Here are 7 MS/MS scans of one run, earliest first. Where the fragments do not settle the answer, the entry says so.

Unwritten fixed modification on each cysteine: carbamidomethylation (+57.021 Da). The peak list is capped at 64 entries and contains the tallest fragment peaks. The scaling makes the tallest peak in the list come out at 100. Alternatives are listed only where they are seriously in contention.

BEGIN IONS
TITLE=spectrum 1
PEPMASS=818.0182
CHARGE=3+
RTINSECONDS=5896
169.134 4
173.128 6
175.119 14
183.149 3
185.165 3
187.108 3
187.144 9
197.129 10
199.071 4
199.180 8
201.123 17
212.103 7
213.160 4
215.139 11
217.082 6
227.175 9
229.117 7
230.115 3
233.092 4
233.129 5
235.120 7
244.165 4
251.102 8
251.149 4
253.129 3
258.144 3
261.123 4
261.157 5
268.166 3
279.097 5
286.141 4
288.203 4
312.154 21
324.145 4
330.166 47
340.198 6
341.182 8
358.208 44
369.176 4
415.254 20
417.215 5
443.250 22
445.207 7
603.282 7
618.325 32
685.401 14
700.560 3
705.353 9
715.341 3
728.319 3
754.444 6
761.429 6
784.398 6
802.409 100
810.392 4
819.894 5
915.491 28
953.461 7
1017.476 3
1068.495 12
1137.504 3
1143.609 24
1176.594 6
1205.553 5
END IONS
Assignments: none
Possible sequences: not identified

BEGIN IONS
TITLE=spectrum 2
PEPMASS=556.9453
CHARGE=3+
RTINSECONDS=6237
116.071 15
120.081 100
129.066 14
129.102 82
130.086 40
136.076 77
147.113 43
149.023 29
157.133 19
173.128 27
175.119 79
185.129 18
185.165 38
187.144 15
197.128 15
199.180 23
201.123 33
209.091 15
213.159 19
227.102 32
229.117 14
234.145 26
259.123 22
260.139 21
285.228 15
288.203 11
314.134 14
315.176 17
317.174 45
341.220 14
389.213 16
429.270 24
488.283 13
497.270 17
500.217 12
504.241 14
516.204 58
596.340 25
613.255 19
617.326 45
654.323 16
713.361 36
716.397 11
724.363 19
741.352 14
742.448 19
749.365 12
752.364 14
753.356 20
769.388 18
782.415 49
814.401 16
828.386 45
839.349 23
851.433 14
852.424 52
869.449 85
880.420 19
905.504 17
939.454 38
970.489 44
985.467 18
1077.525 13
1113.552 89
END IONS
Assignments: none
Possible sequences: no reliable match

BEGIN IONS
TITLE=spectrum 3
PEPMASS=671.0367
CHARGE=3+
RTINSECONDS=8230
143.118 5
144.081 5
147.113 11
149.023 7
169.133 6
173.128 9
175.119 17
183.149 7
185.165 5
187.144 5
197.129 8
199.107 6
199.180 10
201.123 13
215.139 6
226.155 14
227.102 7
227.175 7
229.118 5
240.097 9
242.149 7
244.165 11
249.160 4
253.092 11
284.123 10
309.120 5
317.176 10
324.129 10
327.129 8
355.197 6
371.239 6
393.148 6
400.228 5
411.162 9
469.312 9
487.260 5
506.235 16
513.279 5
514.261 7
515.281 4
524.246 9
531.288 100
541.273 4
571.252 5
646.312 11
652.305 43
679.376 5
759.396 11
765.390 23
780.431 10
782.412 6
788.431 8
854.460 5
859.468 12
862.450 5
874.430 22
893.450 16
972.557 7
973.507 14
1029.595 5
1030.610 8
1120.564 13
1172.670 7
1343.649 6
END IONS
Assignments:
| m/z | ion |
|---|---|
| 147.113 | y1 +K |
| 227.175 | b2 +LI |
| 973.507 | b9 |
| 199.180 | a2 |
Possible sequences:
  LICTSGVIELLFGNISFK | very weak, 30%
Likely co-fragmented peptide: DHASIQIQFVDLDPTTGR (3+, m/z 671.67): y1 175.119, b2 253.092, b3 324.129, b4 411.162, b5 524.246, y5 531.288, y6 646.312, b6 652.305, y7 759.396, b7 765.390, y8 874.430, b8 893.450, y10 1120.564

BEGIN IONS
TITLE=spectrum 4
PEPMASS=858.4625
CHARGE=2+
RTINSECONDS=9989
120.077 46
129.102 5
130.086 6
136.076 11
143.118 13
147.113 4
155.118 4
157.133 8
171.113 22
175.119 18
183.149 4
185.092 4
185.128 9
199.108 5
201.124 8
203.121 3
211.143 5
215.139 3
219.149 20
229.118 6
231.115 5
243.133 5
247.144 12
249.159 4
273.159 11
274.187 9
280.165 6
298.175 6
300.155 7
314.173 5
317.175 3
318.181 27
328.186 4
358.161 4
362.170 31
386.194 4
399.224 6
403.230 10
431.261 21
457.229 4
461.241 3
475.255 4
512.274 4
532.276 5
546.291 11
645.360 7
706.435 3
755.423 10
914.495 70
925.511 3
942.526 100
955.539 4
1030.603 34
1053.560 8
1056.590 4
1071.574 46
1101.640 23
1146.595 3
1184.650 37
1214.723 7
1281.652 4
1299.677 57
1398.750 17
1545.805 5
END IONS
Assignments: none
Possible sequences: unidentified

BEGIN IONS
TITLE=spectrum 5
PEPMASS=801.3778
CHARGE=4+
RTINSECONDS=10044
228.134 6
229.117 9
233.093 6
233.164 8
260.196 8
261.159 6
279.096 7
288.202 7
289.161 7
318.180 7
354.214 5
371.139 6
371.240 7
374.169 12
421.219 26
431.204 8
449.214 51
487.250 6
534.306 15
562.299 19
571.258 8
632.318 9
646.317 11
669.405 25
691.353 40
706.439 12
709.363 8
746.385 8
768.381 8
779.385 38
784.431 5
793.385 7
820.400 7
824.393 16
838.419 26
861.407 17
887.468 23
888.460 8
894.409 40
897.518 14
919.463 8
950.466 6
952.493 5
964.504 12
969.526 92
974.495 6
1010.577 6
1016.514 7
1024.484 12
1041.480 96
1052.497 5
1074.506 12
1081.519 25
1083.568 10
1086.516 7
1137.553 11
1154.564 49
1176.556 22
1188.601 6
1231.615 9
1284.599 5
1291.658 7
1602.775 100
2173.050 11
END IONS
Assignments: none
Possible sequences: unidentified

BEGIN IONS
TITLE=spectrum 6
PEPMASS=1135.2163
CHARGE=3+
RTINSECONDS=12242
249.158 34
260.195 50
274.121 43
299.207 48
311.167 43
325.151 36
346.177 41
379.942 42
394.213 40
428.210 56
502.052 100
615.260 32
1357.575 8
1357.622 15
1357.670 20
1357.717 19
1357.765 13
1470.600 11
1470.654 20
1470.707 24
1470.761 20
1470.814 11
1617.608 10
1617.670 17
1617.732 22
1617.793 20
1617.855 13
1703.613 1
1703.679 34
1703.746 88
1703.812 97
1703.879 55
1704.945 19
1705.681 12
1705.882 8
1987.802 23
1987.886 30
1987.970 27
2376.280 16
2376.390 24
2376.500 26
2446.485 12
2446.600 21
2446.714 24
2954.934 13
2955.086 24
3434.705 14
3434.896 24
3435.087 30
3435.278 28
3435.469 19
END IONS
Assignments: none
Possible sequences: unknown

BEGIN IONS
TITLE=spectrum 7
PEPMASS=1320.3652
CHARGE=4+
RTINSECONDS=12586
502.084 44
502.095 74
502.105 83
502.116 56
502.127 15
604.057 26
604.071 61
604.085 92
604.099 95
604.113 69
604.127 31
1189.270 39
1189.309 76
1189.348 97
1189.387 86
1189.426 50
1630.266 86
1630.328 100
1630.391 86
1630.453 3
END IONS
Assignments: none
Possible sequences: unidentified

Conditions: Species: Schistosoma mansoni. Recorded for this sample: material: male posterior third (back end); time: adult, 45 days after mouse infection; sex: male. The digestion used trypsin.